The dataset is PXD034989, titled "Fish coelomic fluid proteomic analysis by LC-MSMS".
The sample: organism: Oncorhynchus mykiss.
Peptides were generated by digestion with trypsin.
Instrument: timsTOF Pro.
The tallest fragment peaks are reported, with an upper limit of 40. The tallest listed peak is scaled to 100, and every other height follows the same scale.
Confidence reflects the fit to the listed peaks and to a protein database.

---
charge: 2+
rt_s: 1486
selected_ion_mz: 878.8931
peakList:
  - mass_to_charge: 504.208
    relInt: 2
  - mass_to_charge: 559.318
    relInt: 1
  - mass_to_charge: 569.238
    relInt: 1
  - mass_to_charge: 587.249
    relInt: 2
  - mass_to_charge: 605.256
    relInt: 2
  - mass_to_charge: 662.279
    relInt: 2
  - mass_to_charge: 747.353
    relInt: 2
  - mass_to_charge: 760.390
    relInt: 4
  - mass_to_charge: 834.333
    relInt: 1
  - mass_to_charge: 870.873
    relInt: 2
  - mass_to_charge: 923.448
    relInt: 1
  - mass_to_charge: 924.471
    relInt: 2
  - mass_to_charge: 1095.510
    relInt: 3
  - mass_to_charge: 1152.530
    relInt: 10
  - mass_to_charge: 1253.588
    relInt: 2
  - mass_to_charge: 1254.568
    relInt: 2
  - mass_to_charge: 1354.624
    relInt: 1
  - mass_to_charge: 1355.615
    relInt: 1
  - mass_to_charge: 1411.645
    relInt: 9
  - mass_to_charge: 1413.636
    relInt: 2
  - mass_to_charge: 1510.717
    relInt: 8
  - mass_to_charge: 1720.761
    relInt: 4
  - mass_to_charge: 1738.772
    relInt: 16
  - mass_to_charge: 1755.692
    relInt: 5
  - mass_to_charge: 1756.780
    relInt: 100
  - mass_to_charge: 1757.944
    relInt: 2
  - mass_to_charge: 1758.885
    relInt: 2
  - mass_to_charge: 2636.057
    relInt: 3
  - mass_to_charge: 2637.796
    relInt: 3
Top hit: MDVGTTGGDYSNDVVAR
Chance of being right: 99%
PTMs: none; Error: -1.0 ppm; Share of listed intensity explained: 78%; Cleavages seen: 9 of 16; Observed mass: 1755.772 Da
Labelled peaks: {"prec": 1756.780, "y11": 1152.530, "y14": 1411.645, "y15": 1510.717, "y7": 760.390, "y10": 1095.510, "b5": 504.208, "y12": 1253.588, "y15-NH3++": 747.353, "b6-H2O": 587.249, "b7": 662.279, "b6": 605.256, "b9": 834.333, "y8": 923.448, "y5": 559.318, "y13": 1354.624}